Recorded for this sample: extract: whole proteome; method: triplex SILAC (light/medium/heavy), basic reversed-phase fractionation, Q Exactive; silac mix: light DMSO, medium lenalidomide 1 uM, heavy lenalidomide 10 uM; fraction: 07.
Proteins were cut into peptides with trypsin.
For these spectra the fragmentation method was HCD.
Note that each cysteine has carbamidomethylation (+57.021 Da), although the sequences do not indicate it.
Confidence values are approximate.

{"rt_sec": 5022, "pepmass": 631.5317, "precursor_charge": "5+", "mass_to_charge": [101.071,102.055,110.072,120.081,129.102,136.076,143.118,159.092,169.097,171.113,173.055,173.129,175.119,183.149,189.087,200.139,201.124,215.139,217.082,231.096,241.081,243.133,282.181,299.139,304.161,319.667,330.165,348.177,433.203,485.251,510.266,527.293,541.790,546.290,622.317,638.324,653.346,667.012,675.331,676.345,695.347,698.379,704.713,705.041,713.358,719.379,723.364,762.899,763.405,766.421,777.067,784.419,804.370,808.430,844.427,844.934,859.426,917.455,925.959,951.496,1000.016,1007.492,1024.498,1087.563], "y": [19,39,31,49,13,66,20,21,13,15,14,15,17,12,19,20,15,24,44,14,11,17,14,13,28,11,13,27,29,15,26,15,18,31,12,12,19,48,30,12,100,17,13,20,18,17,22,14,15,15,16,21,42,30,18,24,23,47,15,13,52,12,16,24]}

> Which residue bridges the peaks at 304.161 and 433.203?
The separation is 129.042, consistent with glutamate (E) at residue mass 129.043.

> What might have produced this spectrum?
EELRQGLSELPAIHDLHQGILEELEER
Assignment confidence: 99%

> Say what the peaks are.
Imm-Q: 101.071
a1: 102.055
Imm-H: 110.072
internal GL-CO: 143.118
internal PA: 169.097
internal GL: 171.113
internal LS-CO: 173.129
y1: 175.119
internal SE-CO: 189.087
internal LS: 201.124
internal EL-CO: 215.139
internal SE: 217.082
a2: 231.096
b2-H2O: 241.081
internal EL: 243.133
internal LPA: 282.181
y2: 304.161
b5-H2O++: 319.667
internal LSE: 330.165
b6-H2O++: 348.177
y3: 433.203
b4-H2O: 510.266
internal ELRQ: 527.293
y4: 546.290
b5-H2O: 638.324
b12-H2O++: 653.346
y17+++: 667.012
y5: 675.331
b6-H2O: 695.347
y18+++: 704.713
y18+++ isotope: 705.041
b6: 713.358
y6: 804.370
b7-H2O: 808.430
b15++: 844.934
y14++: 859.426
y7: 917.455
y16++: 951.496
y17++: 1000.016
b9-H2O: 1024.498
y9: 1087.563